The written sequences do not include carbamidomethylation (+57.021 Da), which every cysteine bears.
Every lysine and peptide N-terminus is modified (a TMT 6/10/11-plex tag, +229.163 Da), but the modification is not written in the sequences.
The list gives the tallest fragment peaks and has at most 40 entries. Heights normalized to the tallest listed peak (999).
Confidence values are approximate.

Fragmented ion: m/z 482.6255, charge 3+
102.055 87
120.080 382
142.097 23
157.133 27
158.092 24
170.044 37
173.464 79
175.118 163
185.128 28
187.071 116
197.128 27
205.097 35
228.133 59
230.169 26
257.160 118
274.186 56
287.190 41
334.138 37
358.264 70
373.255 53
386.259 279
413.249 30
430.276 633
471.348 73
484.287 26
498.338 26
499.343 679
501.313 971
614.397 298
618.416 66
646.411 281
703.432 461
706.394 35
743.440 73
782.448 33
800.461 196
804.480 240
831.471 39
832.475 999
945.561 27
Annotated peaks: 102.055 (immonium E), 120.080 (immonium F), 157.133 (internal-IA-CO), 158.092 (y1-NH3), 175.118 (y1), 185.128 (internal-IA), 187.071 (internal-GE), 205.097 (internal-FG), 228.133 (internal-AGV), 230.169 (whole tag), 257.160 (y2-NH3), 274.186 (y2), 287.190 (b1), 334.138 (internal-FGE), 358.264 (a2), 373.255 (y3), 386.259 (b2), 413.249 (y4-NH3), 430.276 (y4), 471.348 (a3), 484.287 (y5-NH3), 499.343 (b3), 501.313 (y5), 614.397 (y6), 618.416 (a4), 646.411 (b4), 703.432 (b5), 743.440 (y7), 782.448 (y8-H2O), 800.461 (y8), 804.480 (a6), 832.475 (b6), 945.561 (b7)
Shortlist: {"GVLFGEIAGVVR": 0.99}
Modifications: only the fixed ones
Elemental formula: C64[13C]4H113N16[15N]O17
Precursor error: -4.0 ppm
Intensity explained: 96%
Bond coverage: 11 of 11
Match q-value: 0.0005
From protein: Guanine nucleotide-exchange factor SEC12 (CTHT_0024240, G0S5B7)
Position in protein: 614-625
Organism: Chaetomium thermophilum
Measured neutral mass: 1444.855 Da
Order taken from the database: none

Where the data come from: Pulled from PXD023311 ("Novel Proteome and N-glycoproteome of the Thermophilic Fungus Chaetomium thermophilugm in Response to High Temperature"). organism=Thermochaetoides thermophila. The sample: strain: CGMCC 3.17990; material: mycelium; medium: CCM medium; time: 3 days growth; temperature: 30, 50 and 55 °C mixed in one TMT set; fraction: 5. Proteolysis: trypsin. Run on Q Exactive Plus, fragmented with HCD.